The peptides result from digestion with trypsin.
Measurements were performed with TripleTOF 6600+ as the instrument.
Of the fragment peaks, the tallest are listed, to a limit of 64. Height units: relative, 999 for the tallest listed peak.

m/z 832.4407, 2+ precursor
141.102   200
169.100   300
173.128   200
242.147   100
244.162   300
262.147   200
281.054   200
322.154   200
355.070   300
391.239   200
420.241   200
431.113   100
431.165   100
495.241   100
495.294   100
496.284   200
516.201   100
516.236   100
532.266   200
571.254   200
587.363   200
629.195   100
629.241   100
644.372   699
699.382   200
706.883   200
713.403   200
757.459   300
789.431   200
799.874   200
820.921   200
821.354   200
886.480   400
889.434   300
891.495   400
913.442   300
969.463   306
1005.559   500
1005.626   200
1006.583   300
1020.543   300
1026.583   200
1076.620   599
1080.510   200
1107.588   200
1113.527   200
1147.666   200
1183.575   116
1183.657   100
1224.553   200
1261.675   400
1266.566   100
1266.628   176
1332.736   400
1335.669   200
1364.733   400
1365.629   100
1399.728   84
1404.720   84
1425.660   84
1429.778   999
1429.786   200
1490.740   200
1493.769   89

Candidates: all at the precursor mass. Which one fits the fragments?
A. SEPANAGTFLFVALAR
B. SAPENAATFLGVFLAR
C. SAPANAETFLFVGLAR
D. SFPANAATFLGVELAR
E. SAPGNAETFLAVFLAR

D (SFPANAATFLGVELAR). The number of matched b and y ions is 0 for A, 0 for B, 0 for C, 9 for D and 0 for E.

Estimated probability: 98%
Fragment ions:
m/z 571.254: b6-NH3
m/z 587.363: y5
m/z 644.372: y6
m/z 706.883: y14-NH3 2+
m/z 757.459: y7
m/z 889.434: b9-H2O
m/z 1005.559: y9
m/z 1076.620: y10
m/z 1147.666: y11
m/z 1261.675: y12
m/z 1332.736: y13
m/z 1429.778: y14